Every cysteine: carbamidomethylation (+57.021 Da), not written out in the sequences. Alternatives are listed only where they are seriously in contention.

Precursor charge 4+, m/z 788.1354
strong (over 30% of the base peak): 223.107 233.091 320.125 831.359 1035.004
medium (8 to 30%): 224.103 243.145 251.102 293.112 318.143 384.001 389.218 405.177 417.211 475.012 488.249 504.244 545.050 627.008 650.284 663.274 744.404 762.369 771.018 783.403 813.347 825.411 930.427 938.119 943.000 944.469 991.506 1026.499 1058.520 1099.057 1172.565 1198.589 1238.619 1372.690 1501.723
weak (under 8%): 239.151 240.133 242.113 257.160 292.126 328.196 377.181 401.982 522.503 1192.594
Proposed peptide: YSSPGYVAQKPDGAGGIETVNKVPAHTNEY
Reliability: 0.90
Could also be: none
PTMs: none
Molecular formula: C139H209N37O47
Calculated mass: 3148.5102 Da
Matched intensity: 74%
Source protein: Mitochondrial ATP synthase epsilon chain (C3747_73g165c, A0A2V2VNV8)
Residues: 46-75
Species: Trypanosoma cruzi
Observed mass: 3148.512 Da
Peak annotations: 223.107: a2, 224.103: int(SPG-H2O), 233.091: b2-H2O, 242.113: int(SPG), 243.145: int(NK), 251.102: b2, 257.160: int(QK), 293.112: y2-H2O, 318.143: int(PGY), 320.125: b3-H2O, 328.196: int(AQK), 405.177: int(SPGY), 417.211: int(PGYV), 488.249: int(PGYVA), 650.284: int(PAHTNE), 663.274: y5, 813.347: y7-H2O, 831.359: y7, 930.427: y8, 938.119: y27^3, 1026.499: y20-NH3^2, 1035.004: y20^2, 1058.520: y9, 1099.057: y21^2, 1172.565: y10, 1198.589: y23^2, 1372.690: y12, 1501.723: y13

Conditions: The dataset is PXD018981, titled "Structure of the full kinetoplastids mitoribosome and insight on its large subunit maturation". The study covers Leishmania tarentolae and Trypanosoma cruzi cruzi. Digestion protease: trypsin. Which instrument? Q Exactive.